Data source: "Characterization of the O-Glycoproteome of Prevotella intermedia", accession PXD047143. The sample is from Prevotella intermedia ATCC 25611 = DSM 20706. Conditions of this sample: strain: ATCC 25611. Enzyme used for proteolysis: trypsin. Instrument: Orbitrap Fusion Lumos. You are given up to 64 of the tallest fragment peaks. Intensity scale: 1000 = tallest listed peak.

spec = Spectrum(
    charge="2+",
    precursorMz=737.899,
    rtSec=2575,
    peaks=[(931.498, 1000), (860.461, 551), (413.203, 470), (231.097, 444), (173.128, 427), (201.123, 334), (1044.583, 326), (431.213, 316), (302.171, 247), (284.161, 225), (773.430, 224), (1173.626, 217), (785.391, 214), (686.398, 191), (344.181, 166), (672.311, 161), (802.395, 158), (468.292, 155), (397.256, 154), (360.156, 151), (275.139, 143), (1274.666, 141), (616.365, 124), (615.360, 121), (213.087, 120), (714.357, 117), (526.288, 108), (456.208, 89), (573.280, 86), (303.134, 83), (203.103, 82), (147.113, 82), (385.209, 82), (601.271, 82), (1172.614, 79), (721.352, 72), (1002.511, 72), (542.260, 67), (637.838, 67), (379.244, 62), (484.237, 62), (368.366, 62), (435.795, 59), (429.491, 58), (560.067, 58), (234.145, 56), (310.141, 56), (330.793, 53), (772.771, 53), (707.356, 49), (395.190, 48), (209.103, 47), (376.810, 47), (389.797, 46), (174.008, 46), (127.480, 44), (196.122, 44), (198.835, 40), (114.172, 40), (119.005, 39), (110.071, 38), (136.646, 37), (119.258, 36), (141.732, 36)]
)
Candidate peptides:
1) SLTEIASSAFAHIK, probability 0.99
PTMs: none; Theoretical neutral mass: 1473.7827 Da; Share of listed intensity explained: 69%; Backbone bonds with an ion: 11 of 13; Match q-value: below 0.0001; Observed mass: 1473.783 Da; Order not shown by the fragments: S1-L2, H12-I13
Labelled peaks: immonium H = 110.071, y1+ = 147.113, a2+ = 173.128, b2+ = 201.123, internal TE-CO = 203.103, internal AH = 209.103, internal TE-H2O = 213.087, internal TE = 231.097, b3-H2O+ = 284.161, b3+ = 302.171, internal LTE = 344.181, y3-H2O+ = 379.244, y3+ = 397.256, b4-H2O+ = 413.203, b4+ = 431.213, y4+ = 468.292, b5-H2O+ = 526.288, y5+ = 615.360, y12++ = 637.838, y6+ = 686.398, y7+ = 773.430, y8+ = 860.461, y9+ = 931.498, y10+ = 1044.583, y11+ = 1173.626, y12+ = 1274.666